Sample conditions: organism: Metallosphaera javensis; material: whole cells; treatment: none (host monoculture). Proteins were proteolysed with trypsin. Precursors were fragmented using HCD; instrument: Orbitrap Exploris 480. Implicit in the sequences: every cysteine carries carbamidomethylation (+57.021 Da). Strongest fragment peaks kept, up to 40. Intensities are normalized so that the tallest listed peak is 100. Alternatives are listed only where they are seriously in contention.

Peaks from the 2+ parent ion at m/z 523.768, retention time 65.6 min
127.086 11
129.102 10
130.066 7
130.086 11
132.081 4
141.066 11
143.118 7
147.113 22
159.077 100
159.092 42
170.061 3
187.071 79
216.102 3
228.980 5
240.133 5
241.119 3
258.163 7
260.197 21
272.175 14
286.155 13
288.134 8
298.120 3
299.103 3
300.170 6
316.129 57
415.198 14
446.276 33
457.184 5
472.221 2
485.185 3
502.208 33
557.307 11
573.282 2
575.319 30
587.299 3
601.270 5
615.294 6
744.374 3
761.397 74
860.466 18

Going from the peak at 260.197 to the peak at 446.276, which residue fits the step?
The peaks are 186.079 apart, matching tryptophan (W) with residue mass 186.079.

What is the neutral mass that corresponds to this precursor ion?
1045.521 Da, obtained as 2 × (m/z − 1.00728).

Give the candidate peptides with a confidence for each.
1) DAVWEWIK (confidence 99%)

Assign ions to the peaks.
y1-H2O+: 129.102
y1-NH3+: 130.086
y1+: 147.113
a2+: 159.077
Imm-W: 159.092
b2+: 187.071
int. VW-CO: 258.163
y2+: 260.197
int. WI-CO: 272.175
int. VW: 286.155
int. WE-CO: 288.134
int. WE-H2O: 298.120
int. WI: 300.170
int. WE: 316.129
int. VWE: 415.198
y3+: 446.276
b4+: 472.221
int. WEW: 502.208
y4-H2O+: 557.307
y4+: 575.319
int. WEWI: 615.294
y5-NH3+: 744.374
y5+: 761.397
y6+: 860.466

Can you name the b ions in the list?
b2 and b4.

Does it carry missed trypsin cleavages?
No, none.

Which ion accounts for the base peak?
m/z 159.077: a2+, the first 2 residues (DA), charge 1+, minus CO.